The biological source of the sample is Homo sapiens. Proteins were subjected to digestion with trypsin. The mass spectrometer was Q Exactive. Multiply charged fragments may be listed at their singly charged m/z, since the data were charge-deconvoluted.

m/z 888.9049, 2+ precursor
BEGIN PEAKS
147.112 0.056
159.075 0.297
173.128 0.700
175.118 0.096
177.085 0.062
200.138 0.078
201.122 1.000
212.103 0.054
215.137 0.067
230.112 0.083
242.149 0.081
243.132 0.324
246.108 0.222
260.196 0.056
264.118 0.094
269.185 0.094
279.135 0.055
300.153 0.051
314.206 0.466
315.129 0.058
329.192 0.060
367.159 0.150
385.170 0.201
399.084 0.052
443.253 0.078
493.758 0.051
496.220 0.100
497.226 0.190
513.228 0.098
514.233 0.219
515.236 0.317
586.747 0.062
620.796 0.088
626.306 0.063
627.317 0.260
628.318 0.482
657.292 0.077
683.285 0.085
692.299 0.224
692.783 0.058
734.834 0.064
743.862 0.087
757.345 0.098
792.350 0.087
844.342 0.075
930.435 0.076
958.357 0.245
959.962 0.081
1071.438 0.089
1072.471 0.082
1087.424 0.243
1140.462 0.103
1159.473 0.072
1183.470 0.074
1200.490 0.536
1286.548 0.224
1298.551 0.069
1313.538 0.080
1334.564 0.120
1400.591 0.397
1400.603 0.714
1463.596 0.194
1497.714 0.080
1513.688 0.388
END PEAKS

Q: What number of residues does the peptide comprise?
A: It has 16 residues.

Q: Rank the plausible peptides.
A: SLLEGQEDHYNNLSAS
Assignment confidence: almost certain, 99%

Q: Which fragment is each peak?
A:
177.085 → y2
264.118 → y3
1334.564 → y12
1463.596 → y13
201.122 → b2
314.206 → b3
443.253 → b4
1286.548 → b11
1400.603 → b12
1513.688 → b13
757.345 → b13++
159.075 → y2-H2O
246.108 → y3-H2O
496.220 → b9-H2O++
692.299 → b12-NH3++
792.350 → b14-NH3++
173.128 → a2
215.137 → int(LE-CO)
243.132 → int(LE)
300.153 → int(LEG)
315.129 → int(EGQ)

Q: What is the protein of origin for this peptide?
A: Keratin, type I cytoskeletal 19 (KRT19, P08727), residues 382 to 397.

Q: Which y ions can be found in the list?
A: y2, y3, y12 and y13.